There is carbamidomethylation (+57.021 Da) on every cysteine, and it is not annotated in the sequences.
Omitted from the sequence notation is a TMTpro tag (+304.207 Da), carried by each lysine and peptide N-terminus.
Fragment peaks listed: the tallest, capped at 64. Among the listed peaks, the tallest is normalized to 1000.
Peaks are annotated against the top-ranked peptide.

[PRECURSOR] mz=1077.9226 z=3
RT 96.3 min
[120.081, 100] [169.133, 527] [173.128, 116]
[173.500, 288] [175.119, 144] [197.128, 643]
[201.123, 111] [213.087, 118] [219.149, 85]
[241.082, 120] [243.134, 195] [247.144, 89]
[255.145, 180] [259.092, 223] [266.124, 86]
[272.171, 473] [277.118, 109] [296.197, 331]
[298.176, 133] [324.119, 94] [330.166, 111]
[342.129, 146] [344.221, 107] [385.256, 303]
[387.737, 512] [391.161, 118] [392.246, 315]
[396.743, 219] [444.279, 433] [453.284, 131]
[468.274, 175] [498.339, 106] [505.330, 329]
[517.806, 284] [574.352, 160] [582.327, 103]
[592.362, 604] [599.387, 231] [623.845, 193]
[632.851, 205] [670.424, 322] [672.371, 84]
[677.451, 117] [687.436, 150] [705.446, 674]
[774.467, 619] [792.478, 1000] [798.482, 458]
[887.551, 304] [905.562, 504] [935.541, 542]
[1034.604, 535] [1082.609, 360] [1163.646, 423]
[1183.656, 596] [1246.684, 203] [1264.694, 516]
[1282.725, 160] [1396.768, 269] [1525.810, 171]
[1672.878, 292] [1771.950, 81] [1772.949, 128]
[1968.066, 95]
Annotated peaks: 120.081: imm(F), 169.133: internal PV-CO, 173.128: internal LS-CO, 175.119: y1, 197.128: internal PV, 201.123: internal LS, 219.149: internal VF-CO, 241.082: internal EE-H2O, 243.134: internal LE, 247.144: internal VF, 255.145: y2-NH3, 259.092: internal EE, 266.124: internal HQ, 272.171: y2, 277.118: internal FE, 296.197: internal PVV, 298.176: internal TPV, 330.166: internal SLE, 385.256: y3, 391.161: internal FEN, 392.246: b1, 468.274: y8(2+), 498.339: y4, 505.330: b2, 574.352: b3-H2O, 592.362: b3, 599.387: y5, 670.424: y6, 677.451: a4, 687.436: b4-H2O, 705.446: b4, 774.467: b5-H2O, 792.478: b5, 798.482: y7, 887.551: b6-H2O, 905.562: b6, 935.541: y8, 1034.604: b7, 1082.609: y9, 1163.646: b8, 1183.656: y10, 1246.684: b9-H2O, 1264.694: b9, 1282.725: y11, 1396.768: y12, 1525.810: y13, 1672.878: y14, 1771.950: y15, 1772.949: y15 13C, 1968.066: y17
Peptide call: SLSLSLEETPVVFENVTFHQATILPR (99%)
Mods: only the fixed ones; Elemental formula: C141[13C]7H236N34[15N]2O44; Error: -1.6 ppm; Explained intensity: 83%; Backbone bonds with an ion: 24 of 25; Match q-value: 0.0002; Organism: Rattus norvegicus; Measured neutral mass: 3230.746 Da; Order taken from the database: P10-V11

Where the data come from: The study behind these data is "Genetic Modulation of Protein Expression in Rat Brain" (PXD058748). Sample species: Rattus norvegicus. Conditions of this sample: material: whole brain. For digestion, trypsin was used. MS2 spectra: HCD, acquired on Orbitrap Fusion.